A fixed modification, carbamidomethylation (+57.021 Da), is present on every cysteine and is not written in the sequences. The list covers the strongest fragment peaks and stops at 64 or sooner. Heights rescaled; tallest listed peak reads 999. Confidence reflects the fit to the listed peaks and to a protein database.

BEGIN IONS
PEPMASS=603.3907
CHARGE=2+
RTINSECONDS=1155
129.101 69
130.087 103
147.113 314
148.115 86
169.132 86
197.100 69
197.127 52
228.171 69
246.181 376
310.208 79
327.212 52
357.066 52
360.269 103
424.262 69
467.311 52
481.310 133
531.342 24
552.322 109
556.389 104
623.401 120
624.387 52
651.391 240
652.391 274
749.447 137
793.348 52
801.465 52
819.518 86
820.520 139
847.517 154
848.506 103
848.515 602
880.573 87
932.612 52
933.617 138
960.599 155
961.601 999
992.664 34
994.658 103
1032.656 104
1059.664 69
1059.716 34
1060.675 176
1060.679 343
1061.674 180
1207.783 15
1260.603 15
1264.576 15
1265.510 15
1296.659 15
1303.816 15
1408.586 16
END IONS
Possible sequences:
#1 GRLPQVPVIVK (99%)
Molecular formula: C56H100N16O13 | Intensity explained: 33% | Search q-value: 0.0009 | Precursor neutral mass: 1204.767 Da | Residues the ladder does not order: G1-R2, P7-V8
Identified fragments: 246.18 [y2]; 147.11 [y1]; 651.39 [b6]; 960.60 [b9]; 847.52 [b8]; 623.40 [a6]; 552.32 [b5]; 130.09 [y1-NH3]; 148.12 [y1 isotope]; 819.52 [a8]; 129.10 [y1-H2O]; 197.10 [b2-NH3]; 228.17 [y2-H2O]; 424.26 [b4]; 1059.66 [b10]; 327.21 [b3]; 992.66 [y9]

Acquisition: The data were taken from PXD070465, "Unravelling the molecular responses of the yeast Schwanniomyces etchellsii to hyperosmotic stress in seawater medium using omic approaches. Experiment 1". Conditions of this sample: organism: Schwanniomyces etchellsii; strain: CECT 11406; material: yeast cells. Digestion enzyme: trypsin. Run on TripleTOF 6600+.